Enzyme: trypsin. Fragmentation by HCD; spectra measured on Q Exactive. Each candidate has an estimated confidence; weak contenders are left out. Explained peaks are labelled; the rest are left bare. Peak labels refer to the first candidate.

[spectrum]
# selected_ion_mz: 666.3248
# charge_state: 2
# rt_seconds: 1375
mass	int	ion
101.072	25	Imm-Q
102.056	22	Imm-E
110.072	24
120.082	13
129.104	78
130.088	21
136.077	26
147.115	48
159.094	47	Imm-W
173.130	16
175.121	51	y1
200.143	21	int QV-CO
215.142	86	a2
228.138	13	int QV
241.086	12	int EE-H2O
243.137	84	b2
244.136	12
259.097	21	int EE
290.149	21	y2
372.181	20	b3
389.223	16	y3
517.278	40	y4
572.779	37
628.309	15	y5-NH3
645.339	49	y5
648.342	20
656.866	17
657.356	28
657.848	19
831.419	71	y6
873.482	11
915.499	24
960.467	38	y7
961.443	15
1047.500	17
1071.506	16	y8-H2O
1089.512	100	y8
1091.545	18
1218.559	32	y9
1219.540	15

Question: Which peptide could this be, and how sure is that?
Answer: IEEEWQQVDR (firm, 99%)

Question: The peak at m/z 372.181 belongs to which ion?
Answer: It is b3 at m/z 372.181: the first 3 residues (IEE), charge 1+.